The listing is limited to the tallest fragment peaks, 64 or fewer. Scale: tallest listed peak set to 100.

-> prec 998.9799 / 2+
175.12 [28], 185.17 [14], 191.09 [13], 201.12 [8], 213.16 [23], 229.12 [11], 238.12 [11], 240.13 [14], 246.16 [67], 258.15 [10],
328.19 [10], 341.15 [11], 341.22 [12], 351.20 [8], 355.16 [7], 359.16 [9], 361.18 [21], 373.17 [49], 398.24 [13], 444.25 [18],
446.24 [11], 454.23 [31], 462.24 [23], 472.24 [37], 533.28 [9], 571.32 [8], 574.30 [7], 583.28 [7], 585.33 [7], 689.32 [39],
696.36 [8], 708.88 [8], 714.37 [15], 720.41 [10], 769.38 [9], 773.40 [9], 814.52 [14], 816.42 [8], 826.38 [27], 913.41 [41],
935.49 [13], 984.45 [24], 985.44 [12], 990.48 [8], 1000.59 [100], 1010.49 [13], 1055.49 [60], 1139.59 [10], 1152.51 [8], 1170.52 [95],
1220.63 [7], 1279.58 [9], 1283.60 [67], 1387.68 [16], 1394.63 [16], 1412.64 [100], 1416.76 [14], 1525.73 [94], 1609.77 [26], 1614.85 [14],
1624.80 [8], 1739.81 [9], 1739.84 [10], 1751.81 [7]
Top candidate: GSIDVIEIDAASHGGVDDAR
P(correct): 99%
Modified residues: none; Elemental formula: C82H133N25O33; Calculated monoisotopic mass: 1995.9498 Da; Share of listed intensity explained: 68%; Bonds covered: 14 of 19; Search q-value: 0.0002; Protein: DNA-directed DNA polymerase (dnaX2, A0ABY3Z2K4); Organism: Streptomyces rimosus; Precursor neutral mass: 1995.945 Da
Labelled peaks:
mz,ion
175.12,y1
246.16,y2
361.18,y3
689.32,y7
826.38,y8
913.41,y9
984.45,y10
1055.49,y11
1170.52,y12
1283.60,y13
1412.64,y14
1525.73,y15
1624.80,y16
1739.81,y17
258.15,b3
373.17,b4
472.24,b5
585.33,b6
714.37,b7
1751.81,b18
1152.51,y12-H2O
1394.63,y14-H2O
240.13,b3-H2O
355.16,b4-H2O
454.23,b5-H2O
696.36,b7-H2O
444.25,a5
185.17,VI-CO internal
201.12,SI internal
213.16,VI internal
229.12,ID internal
328.19,IDV internal

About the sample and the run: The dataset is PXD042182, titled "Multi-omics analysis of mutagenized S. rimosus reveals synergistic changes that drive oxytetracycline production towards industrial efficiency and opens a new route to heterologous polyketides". The biological material was derived from Streptomyces rimosus subsp. rimosus. Recorded for this sample: material: cells. enzyme=trypsin. Recorded on Q Exactive HF. Fragment m/z values are singly charged equivalents where a charge could be assigned, and as recorded otherwise.